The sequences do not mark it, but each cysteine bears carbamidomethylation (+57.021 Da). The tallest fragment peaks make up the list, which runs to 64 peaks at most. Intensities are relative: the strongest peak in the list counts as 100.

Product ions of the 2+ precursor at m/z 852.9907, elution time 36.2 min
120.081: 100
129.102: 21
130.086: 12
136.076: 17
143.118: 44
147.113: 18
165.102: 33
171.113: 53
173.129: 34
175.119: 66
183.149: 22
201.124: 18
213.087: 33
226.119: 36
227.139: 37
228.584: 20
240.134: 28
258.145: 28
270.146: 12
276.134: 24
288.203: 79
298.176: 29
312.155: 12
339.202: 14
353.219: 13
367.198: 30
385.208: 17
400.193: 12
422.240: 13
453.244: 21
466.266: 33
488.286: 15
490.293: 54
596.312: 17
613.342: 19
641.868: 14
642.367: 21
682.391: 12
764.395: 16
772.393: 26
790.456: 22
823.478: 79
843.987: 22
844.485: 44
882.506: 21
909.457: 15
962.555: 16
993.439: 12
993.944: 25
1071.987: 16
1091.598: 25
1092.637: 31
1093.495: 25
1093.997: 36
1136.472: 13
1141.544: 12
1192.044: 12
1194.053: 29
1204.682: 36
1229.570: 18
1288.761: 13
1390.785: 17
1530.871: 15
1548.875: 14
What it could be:
* (+42.01)-ALASVLERPLPVNQR - 99%
Calculated mass: 1703.9683 Da | Error: -0.8 ppm | Bonds covered: 8 of 14 | Protein: Proteasome subunit beta type-5 (PSMB5, P28074) | Taxon: Homo sapiens
Annotated peaks: 175.119 -> y1; 227.139 -> b2; 240.134 -> internal ASV-H2O; 258.145 -> internal ASV; 298.176 -> b3; 367.198 -> b4-H2O; 385.208 -> b4; 400.193 -> y3-NH3; 466.266 -> b5-H2O; 490.293 -> y8++; 596.312 -> y5-NH3; 613.342 -> y5; 823.478 -> y7; 843.987 -> prec-H2O++; 844.485 -> prec-NH3++; 882.506 -> b8; 962.555 -> y8-NH3; 1091.598 -> y9-NH3; 1092.637 -> b10; 1204.682 -> y10-NH3; 1288.761 -> b12; 1390.785 -> y12-NH3; 1530.871 -> b14

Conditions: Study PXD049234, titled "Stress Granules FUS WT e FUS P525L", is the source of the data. The sample material stems from Homo sapiens. Experimental condition: material: stress granule immunoprecipitate; genotype: FUS P525L; treatment: anti-GFP pull-down (GFP-G3BP1); stress: sodium arsenite 0.5 mM. The peptides result from digestion with trypsin. Spectra were recorded on Orbitrap Exploris 480 using HCD fragmentation.